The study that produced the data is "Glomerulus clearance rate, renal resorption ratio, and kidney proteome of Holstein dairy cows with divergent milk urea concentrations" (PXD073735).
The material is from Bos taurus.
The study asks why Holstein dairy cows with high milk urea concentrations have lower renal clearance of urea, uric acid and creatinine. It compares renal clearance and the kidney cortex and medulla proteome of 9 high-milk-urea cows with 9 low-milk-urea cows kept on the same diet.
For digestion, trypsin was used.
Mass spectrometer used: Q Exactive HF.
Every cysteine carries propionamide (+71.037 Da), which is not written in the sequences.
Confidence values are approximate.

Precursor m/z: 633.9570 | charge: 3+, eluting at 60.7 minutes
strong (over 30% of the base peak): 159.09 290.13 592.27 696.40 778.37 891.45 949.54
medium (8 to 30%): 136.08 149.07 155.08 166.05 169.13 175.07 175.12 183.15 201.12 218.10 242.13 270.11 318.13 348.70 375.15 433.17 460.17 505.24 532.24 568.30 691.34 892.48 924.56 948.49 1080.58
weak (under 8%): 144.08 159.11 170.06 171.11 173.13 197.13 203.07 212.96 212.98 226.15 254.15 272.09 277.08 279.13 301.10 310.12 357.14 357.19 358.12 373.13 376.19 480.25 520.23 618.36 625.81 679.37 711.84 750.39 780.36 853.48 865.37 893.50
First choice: DSSTSPGDYVLSVSENSR
Assignment confidence: very strong
Elemental formula: C77H122N22O34
Precursor error: -0.1 ppm
Explained intensity: 34%
Source protein: Adapter molecule crk (CRK, E1BQ32)
Protein positions: 112-129
Ions assigned: 136.08 Y immonium; 175.07 a2; 175.12 y1; 203.07 b2; 270.11 int PGD; 272.09 b3-H2O; 357.14 int SPGD; 373.13 b4-H2O; 376.19 y3; 433.17 int PGDY; 460.17 b5-H2O; 505.24 y4; 532.24 int PGDYV; 592.27 y5; 691.34 y6; 711.84 y13²⁺; 778.37 y7; 891.45 y8